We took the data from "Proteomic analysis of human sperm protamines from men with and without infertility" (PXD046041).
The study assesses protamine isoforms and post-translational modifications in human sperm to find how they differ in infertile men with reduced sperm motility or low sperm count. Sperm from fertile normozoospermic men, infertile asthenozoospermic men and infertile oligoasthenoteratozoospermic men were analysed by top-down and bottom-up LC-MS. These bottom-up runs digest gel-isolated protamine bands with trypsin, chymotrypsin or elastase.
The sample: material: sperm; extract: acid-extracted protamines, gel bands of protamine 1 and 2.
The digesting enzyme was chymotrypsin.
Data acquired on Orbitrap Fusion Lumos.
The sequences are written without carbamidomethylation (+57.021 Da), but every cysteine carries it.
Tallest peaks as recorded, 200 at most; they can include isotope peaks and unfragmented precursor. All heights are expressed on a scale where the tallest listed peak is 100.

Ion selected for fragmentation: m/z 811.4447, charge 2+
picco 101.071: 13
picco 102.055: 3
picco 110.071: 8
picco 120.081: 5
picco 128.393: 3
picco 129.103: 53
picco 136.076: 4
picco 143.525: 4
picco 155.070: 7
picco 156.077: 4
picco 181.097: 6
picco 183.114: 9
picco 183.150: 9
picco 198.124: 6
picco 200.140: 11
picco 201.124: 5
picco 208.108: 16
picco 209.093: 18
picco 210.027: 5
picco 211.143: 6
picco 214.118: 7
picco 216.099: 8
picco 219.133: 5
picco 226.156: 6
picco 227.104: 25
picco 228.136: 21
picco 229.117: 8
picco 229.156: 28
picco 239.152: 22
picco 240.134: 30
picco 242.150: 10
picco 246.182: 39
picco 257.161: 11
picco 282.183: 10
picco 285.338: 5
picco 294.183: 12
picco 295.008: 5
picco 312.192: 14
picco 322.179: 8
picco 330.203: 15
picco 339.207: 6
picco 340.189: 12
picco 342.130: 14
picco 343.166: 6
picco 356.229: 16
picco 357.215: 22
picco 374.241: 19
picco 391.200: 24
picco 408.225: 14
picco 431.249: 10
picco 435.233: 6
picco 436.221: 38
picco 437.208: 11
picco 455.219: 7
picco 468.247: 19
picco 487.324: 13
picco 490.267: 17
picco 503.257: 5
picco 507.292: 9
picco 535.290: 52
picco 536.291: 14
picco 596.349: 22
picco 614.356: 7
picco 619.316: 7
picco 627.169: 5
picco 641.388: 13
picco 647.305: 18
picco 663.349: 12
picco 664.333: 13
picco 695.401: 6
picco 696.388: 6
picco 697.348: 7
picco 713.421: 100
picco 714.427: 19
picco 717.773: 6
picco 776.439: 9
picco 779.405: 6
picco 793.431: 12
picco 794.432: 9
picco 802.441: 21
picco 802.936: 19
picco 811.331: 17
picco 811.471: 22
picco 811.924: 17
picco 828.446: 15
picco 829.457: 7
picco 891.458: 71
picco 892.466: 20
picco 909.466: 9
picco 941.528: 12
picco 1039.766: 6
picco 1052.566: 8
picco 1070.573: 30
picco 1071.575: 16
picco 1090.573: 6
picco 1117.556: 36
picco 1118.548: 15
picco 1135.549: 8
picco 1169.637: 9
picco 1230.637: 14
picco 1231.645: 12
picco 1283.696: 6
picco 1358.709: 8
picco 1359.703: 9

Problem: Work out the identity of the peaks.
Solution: y2 +KV at 246.182; y3 +Q at 374.241; y4 +I at 487.324; y6 +PE at 713.421; y7 +D at 828.446; y8 +I at 941.528; y9 +E at 1070.573; y10 +V at 1169.637; y11 +N at 1283.696; b3 +QPL at 339.207; b8 at 909.466; b10 +PE at 1135.549; y2-NH3 at 229.156; y3-H2O at 356.229; y3-NH3 at 357.215; y6-H2O at 695.401; y6-NH3 at 696.388; y9-H2O at 1052.566; b2-H2O at 208.108; b2-NH3 at 209.093; b3-NH3 at 322.179; b4-H2O at 435.233; b4-NH3 at 436.221; b5-NH3 at 535.290; b6-H2O at 663.349; b6-NH3 at 664.333; b7-H2O at 776.439; b8-H2O at 891.458; b10-H2O at 1117.556; b11-H2O at 1230.637; b12-H2O at 1358.709; b12-NH3 at 1359.703; a1 at 101.071; a2 at 198.124; precursor-H2O++ at 802.441; int PL-CO at 183.150; int LN-CO at 200.140; int VE-CO at 201.124; int PL at 211.143; int NV at 214.118; int PE at 227.104; int LN at 228.136; int VE at 229.117; int IQ at 242.150; int QK at 257.161; int PEI at 340.189; int DPE at 342.130; int PEIQ at 468.247; immonium E at 102.055; b5-NH3 iso1 at 536.291; y6 iso1 at 714.427; precursor-H2O++ iso1 at 802.936; b8-H2O iso1 at 892.466; y9 iso1 at 1071.575; b11-H2O iso1 at 1231.645

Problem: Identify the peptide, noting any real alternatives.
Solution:
* QPLNVEIDPEIQKV [99%]